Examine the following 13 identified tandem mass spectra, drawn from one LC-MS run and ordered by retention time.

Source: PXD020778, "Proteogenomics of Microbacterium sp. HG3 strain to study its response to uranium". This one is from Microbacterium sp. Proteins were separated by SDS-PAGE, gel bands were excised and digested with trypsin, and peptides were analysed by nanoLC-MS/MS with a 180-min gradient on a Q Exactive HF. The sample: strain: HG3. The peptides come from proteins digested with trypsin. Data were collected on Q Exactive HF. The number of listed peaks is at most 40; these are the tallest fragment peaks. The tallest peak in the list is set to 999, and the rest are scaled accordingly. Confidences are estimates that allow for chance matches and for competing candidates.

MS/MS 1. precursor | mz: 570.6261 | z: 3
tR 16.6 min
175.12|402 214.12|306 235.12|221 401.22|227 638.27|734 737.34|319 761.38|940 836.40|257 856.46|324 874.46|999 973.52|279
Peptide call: HPAGM[Oxidation]QVVLGTTTPER (confidence 90%)
Chemical formula: C72H120N22O24S
Error: -0.1 ppm
Intensity explained: 88%
Peak identities: y1 at 175.12; b2 at 235.12; y3 at 401.22; b6 at 638.27; b7 at 737.34; y7 at 761.38; b8 at 836.40; y8-H2O at 856.46; y8 at 874.46

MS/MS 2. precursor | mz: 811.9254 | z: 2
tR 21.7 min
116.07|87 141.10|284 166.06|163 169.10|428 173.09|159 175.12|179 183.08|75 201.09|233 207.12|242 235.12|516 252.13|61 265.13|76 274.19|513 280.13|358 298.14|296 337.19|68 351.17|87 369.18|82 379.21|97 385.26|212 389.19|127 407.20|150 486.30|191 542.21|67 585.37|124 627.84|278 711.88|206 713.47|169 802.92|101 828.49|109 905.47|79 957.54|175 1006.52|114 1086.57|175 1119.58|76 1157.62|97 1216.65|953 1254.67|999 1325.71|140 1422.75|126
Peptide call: EAPAPAEEDKVTPLR (confidence 99%)
Chemical formula: C70H115N19O25
Error: +3.1 ppm
Intensity explained: 62%
Peak identities: AP-CO internal at 141.10; AP internal at 169.10; a2 at 173.09; y1 at 175.12; b2-H2O at 183.08; b2 at 201.09; b3-H2O at 280.13; b3 at 298.14; APAP internal at 337.19; b4-H2O at 351.17; b4 at 369.18; y3 at 385.26; y4 at 486.30; PAEED internal at 542.21; y5 at 585.37; y11++ at 627.84; y13++ at 711.88; y6 at 713.47; precursor-H2O++ at 802.92; y7 at 828.49; y8 at 957.54; y9 at 1086.57; y10 at 1157.62; y11 at 1254.67; y12 at 1325.71; y13 at 1422.75

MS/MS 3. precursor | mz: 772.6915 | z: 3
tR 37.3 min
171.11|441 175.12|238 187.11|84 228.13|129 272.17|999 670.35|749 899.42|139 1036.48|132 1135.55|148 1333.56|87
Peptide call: LGGSSVEVC[Carbamidomethyl]YEVHNDPTAEPR (confidence 90%)
Chemical formula: C97H150N28O36S
Error: +1.7 ppm
Intensity explained: 97%
Peak identities: b2 at 171.11; y1 at 175.12; SV internal at 187.11; b3 at 228.13; y2 at 272.17; y6 at 670.35; y8 at 899.42; y9 at 1036.48; y10 at 1135.55

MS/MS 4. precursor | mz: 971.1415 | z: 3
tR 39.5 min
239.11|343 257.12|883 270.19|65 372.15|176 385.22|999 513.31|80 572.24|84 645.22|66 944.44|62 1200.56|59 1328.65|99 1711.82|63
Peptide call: RIDKPGTFHTLWSGDRTEIEAEDTH (confidence 90%)
Chemical formula: C126H191N37O43
Error: +4.5 ppm
Intensity explained: 90%
Peak identities: y2-H2O at 239.11; y2 at 257.12; b2 at 270.19; y3 at 372.15; b3 at 385.22; b4 at 513.31; y5 at 572.24; y10 at 1200.56

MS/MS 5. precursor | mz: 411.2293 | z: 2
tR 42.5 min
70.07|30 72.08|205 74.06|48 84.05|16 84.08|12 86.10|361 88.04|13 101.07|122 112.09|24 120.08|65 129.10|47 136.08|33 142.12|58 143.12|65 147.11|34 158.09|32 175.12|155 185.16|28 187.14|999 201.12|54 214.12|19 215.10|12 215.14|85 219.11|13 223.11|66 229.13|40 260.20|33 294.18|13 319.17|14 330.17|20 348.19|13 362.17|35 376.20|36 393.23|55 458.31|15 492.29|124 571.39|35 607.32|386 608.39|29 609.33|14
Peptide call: TIDVFAR (confidence 95%)
Chemical formula: C37H60N10O11
Error: -0.3 ppm
Intensity explained: 78%
Peak identities: imm(V) at 72.08; a1 at 74.06; imm(L/I) at 86.10; imm(D) at 88.04; imm(R-NH3) at 112.09; imm(F) at 120.08; y1-NH3 at 158.09; y1 at 175.12; a2 at 187.14; DV internal at 215.10; b2 at 215.14; FA internal at 219.11; y2-NH3 at 229.13; b3 at 330.17; DVF internal at 362.17; y3-NH3 at 376.20; y3 at 393.23; y4 at 492.29; y5 at 607.32

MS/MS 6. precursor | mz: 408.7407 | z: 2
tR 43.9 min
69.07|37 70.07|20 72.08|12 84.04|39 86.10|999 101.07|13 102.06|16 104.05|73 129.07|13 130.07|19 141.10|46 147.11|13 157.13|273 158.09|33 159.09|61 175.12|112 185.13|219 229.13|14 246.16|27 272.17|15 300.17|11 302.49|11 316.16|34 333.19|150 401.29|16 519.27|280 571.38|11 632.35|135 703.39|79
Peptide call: IAIWSAR (confidence 99%)
Chemical formula: C38H61N11O9
Error: +1.8 ppm
Intensity explained: 87%
Peak identities: imm(L/I) at 86.10; a2 at 157.13; y1-NH3 at 158.09; imm(W) at 159.09; y1 at 175.12; b2 at 185.13; y2-NH3 at 229.13; y2 at 246.16; y3-NH3 at 316.16; y3 at 333.19; y4 at 519.27; y5 at 632.35; y6 at 703.39

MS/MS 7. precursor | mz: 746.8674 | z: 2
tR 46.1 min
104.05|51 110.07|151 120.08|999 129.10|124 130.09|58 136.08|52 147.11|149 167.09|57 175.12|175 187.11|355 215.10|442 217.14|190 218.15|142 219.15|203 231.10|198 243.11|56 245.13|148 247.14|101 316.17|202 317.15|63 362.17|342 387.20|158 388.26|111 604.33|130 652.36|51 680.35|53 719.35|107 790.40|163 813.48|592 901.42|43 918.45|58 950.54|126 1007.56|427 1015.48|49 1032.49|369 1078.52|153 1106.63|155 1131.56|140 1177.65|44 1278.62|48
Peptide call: DVFVNQADSEGIAK (confidence 99%)
Chemical formula: C64H101N17O24
Error: -0.2 ppm
Intensity explained: 58%
Peak identities: imm(F) at 120.08; y1-H2O at 129.10; y1-NH3 at 130.09; y1 at 147.11; a2 at 187.11; b2 at 215.10; y2 at 218.15; VF-CO internal at 219.15; NQ internal at 243.11; VF internal at 247.14; b3 at 362.17; y4 at 388.26; y6 at 604.33; y13-H2O++ at 680.35; y7 at 719.35; y8 at 790.40; y9-NH3 at 901.42; y9 at 918.45; y10-NH3 at 1015.48; y10 at 1032.49; y11 at 1131.56

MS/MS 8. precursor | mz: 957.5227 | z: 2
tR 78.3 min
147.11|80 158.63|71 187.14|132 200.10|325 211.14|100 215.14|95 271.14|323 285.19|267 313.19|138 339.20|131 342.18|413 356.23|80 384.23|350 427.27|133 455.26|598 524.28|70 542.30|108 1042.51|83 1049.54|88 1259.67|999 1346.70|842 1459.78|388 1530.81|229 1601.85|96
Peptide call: AGAIAALSPIMSEVKDAAAK (confidence 90%)
Chemical formula: C83H144N22O27S
Error: +0.9 ppm
Intensity explained: 77%
Peak identities: y1 at 147.11; b3 at 200.10; PI internal at 211.14; a4 at 285.19; b4 at 313.19; a5 at 356.23; b5 at 384.23; a6 at 427.27; b6 at 455.26; y10 at 1049.54; y12 at 1259.67; y13 at 1346.70; y14 at 1459.78; y15 at 1530.81; y16 at 1601.85

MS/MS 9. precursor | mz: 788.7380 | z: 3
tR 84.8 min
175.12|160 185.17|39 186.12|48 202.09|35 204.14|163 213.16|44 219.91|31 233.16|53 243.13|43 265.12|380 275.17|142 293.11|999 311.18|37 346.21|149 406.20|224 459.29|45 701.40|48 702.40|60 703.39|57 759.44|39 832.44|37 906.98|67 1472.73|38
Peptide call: YEIFPWANRDEALQTAIAAGK (confidence 90%)
Chemical formula: C108H162N28O32
Error: +0.5 ppm
Intensity explained: 76%
Peak identities: y2-H2O at 186.12; y2 at 204.14; EI internal at 243.13; a2 at 265.12; y3 at 275.17; b2 at 293.11; y4 at 346.21; b3 at 406.20; y5 at 459.29; y8 at 759.44

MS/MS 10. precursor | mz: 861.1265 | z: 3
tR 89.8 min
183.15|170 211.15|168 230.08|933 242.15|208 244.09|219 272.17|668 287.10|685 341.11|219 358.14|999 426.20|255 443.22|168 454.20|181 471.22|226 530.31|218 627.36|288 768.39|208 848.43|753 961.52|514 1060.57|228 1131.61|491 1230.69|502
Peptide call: NDGALLPLADDQKVAVIGAFATEPR (confidence 90%)
Chemical formula: C114H185N31O37
Error: +1.1 ppm
Intensity explained: 88%
Peak identities: LP-CO internal at 183.15; LP internal at 211.15; b2 at 230.08; GAL internal at 242.15; DQ internal at 244.09; y2 at 272.17; b3 at 287.10; b4-NH3 at 341.11; b4 at 358.14; a5 at 443.22; b5-NH3 at 454.20; b5 at 471.22; y8 at 848.43; y9 at 961.52; y10 at 1060.57; y11 at 1131.61; y12 at 1230.69

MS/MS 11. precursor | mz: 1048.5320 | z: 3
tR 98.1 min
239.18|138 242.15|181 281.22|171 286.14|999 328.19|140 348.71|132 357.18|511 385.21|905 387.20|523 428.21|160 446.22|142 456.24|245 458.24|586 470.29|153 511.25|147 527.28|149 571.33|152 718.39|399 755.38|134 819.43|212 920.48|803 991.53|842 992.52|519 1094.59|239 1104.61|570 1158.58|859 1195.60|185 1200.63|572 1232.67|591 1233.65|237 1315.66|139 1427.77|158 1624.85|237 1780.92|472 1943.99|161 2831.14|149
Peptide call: VIDGLAADPNPHYGVSTGFGALATTFIAPDR (confidence 90%)
Chemical formula: C142H215N37O44
Error: +0.6 ppm
Intensity explained: 65%
Peak identities: GLA internal at 242.15; IDG internal at 286.14; b3 at 328.19; DGLA internal at 357.18; b4 at 385.21; y3 at 387.20; PNPH internal at 446.22; y4 at 458.24; y5 at 571.33; y6 at 718.39; y7 at 819.43; y8 at 920.48; y9 at 991.53; y10 at 1104.61; y12 at 1232.67; y16 at 1624.85; y18 at 1780.92; y19 at 1943.99

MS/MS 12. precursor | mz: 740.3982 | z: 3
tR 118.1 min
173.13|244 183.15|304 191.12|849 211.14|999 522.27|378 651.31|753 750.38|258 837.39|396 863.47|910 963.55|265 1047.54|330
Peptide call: DWADHLVPIPLVIVESPYR (confidence 90%)
Chemical formula: C105H159N25O28
Error: -2.6 ppm
Intensity explained: 76%
Peak identities: PI-CO internal at 183.15; PI internal at 211.14; y4 at 522.27; y5 at 651.31; y6 at 750.38; b7 at 837.39; y7 at 863.47; b9 at 1047.54

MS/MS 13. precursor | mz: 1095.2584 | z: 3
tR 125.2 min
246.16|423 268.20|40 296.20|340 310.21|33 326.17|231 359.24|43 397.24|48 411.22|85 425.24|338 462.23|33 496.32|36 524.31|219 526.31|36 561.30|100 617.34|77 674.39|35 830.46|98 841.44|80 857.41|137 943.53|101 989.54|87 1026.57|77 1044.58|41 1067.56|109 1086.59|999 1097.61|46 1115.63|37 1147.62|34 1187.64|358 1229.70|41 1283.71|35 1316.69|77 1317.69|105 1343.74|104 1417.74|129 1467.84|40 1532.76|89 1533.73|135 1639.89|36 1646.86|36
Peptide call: DLPVVPVPSHVAAALTALDTETPPFAIVTDAR (confidence 90%)
Chemical formula: C149H239N37O46
Error: +1.0 ppm
Intensity explained: 74%
Peak identities: y2 at 246.16; PVV internal at 296.20; LPV internal at 310.21; b3 at 326.17; a4 at 397.24; b4 at 425.24; y4 at 462.23; a5 at 496.32; b5 at 524.31; PPFAI internal at 526.31; y5 at 561.30; PVPSHV internal at 617.34; y6 at 674.39; y9 at 989.54; y10 at 1086.59; y11 at 1187.64; y12 at 1316.69; y12 iso1 at 1317.69; y13 at 1417.74; y14 at 1532.76